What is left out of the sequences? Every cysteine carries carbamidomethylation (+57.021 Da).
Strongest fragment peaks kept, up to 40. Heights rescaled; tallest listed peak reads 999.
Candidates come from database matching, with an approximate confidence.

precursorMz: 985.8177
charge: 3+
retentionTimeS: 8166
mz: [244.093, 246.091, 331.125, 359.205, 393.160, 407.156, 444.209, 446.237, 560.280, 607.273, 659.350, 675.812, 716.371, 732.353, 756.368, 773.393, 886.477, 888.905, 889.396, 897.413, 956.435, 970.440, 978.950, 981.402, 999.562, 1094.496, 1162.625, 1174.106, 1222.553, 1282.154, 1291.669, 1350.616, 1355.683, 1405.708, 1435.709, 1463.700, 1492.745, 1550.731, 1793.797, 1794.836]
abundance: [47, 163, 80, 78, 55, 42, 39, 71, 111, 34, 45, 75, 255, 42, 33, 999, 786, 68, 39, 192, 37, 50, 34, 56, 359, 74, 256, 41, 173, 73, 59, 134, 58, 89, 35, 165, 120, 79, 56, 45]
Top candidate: MNFSESERLQQLSNEYILGGVNSPSR
Estimated probability: 0.99
Modifications: none; Calculated monoisotopic mass: 2954.4192 Da; Intensity explained: 95%; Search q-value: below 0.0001; Source protein: Glutamate-1-semialdehyde 2,1-aminomutase 2 (hemL2, Q99T15); Location: 1-26; Species: Staphylococcus aureus
Ion assignments: 359.205 (y3 +PSR), 446.237 (y4 +S), 560.280 (y5 +N), 659.350 (y6 +V), 716.371 (y7 +G), 773.393 (y8 +G), 886.477 (y9 +L), 999.562 (y10 +I), 1162.625 (y11 +Y), 1291.669 (y12 +E), 1405.708 (y13 +N), 1492.745 (y14 +S), 1174.106 (y21^2), 1282.154 (y23^2 +SE), 1355.683 (y24^2 +F), 246.091 (b2 +MN), 393.160 (b3 +F), 1094.496 (b9), 1222.553 (b10 +Q), 1350.616 (b11 +Q), 675.812 (b11^2), 1463.700 (b12 +L), 732.353 (b12^2), 1550.731 (b13 +S), 897.413 (b15^2 +NE), 978.950 (b16^2 +Y), 756.368 (y8-NH3), 888.905 (b15-NH3^2), 970.440 (b16-NH3^2), 1435.709 (a12), 244.093 (internal-NE), 331.125 (internal-SNE), 407.156 (internal-NEY), 444.209 (internal-LSNE)

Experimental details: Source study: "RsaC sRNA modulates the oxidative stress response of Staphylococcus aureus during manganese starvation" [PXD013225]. Taxon: Staphylococcus aureus. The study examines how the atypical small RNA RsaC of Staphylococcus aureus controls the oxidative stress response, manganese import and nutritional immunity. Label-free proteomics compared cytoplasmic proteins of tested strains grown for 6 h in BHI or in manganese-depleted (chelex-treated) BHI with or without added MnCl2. Cytoplasmic protein extracts from cells grown 6 h, trypsin digestion, label-free spectral count nanoLC-MS/MS (TripleTOF 5600 or Q Exactive), in triplicate. Conditions of this sample: material: cytoplasmic proteins; method: label-free nanoLC-MS/MS. The proteins underwent trypsin digestion.